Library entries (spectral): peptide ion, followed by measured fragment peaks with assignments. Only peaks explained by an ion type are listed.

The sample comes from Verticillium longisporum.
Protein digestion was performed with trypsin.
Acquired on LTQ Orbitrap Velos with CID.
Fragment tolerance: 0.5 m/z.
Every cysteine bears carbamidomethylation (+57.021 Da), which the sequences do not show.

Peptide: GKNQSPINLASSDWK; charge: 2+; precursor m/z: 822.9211
300.2: 25 = b3
315.2: 31 = y2-H2O
333.3: 389 = y2
411.3: 34 = b4-NH3
535.3: 53 = y4
622.3: 184 = y5
693.4: 253 = y6
694.5: 41 = y6 M+1
721.6: 100 = y13-H2O++
725.4: 50 = b7
794.5: 32 = y14++
920.5: 113 = y8
921.5: 36 = y8 M+1
1023.6: 126 = b10
1024.6: 34 = b10 M+1
1110.7: 35 = b11
1130.6: 646 = y10
1131.7: 178 = y10 M+1
1197.7: 41 = b12
1217.5: 345 = y11
1218.6: 104 = y11 M+1
1294.7: 117 = b13-H2O
1312.7: 1000 = b13
1313.8: 254 = b13 M+1
1328.7: 28 = y12-NH3
1345.8: 83 = y12
1346.8: 33 = y12 M+1
1459.7: 119 = y13
1460.7: 44 = y13 M+1
1498.8: 54 = b14
1499.8: 21 = b14 M+1
P(correct): 99%

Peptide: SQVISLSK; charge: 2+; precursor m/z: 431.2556
199.2: 31 = b2-NH3
216.1: 427 = b2
234.3: 27 = y2
315.3: 167 = b3
347.4: 21 = y3
411.2: 22 = b4-NH3
421.8: 139 = p-H2O++
547.4: 427 = y5
646.5: 1000 = y6
P(correct): 99%

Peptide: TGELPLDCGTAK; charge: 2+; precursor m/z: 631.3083
288.2: 111 = b3
373.3: 27 = a4
383.2: 35 = b4-H2O
401.3: 180 = b4
431.3: 53 = y8++
487.9: 49 = y9++
536.4: 47 = y5
611.4: 27 = b6
651.5: 55 = y6
764.4: 21 = y7
861.5: 1000 = y8
862.5: 17 = y8 M+1
974.6: 116 = y9
P(correct): 99%

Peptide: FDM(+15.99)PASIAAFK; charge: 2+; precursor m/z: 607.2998
263.2: 45 = b2
294.2: 27 = y2
365.2: 39 = y3
392.3: 34 = b3-H2O
410.2: 309 = b3
436.5: 54 = y4
476.3: 513 = y9++
549.4: 50 = y5
560.2: 28 = b5-H2O
636.4: 81 = y6
637.5: 18 = y6 M+1
707.5: 49 = y7
778.3: 21 = b7
804.4: 1000 = y8
805.5: 41 = y8 M+1
902.4: 20 = b9-H2O
920.4: 39 = b9
951.6: 53 = y9
P(correct): 99%